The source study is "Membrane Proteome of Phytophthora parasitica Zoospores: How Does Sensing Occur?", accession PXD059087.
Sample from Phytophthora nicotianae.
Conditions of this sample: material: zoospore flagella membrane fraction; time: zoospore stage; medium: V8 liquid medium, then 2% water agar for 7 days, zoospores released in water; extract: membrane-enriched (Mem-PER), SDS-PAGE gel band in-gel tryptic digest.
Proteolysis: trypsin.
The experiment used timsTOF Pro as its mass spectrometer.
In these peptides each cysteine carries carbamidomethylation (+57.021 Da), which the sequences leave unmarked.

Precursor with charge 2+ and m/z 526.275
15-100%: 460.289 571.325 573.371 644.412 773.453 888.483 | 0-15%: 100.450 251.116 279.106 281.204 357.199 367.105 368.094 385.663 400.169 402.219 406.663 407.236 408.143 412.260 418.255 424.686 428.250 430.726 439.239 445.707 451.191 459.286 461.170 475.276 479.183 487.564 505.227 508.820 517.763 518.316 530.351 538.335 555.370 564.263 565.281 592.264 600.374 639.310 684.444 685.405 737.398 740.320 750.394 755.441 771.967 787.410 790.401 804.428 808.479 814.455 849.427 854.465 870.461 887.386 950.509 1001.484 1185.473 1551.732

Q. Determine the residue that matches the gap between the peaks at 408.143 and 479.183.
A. Subtraction gives 71.040, which matches the residue mass of alanine (A) (71.037).

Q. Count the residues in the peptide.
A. Number of residues: 9.

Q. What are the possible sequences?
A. YDEALATLR
Certainty: 99%

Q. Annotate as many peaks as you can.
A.
773.45  y(7)
888.48  y(8)
573.37  y(5)
644.41  y(6)
460.29  y(4)
755.44  y(7)-H2O
408.14  b(3)
479.18  b(4)
517.76  precursor-NH3++
461.17  b(4)-H2O
555.37  y(5)-H2O
870.46  y(8)-H2O
592.26  b(5)

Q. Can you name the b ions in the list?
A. b3, b4 and b5.

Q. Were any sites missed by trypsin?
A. No.

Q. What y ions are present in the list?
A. y4, y5, y6, y7 and y8.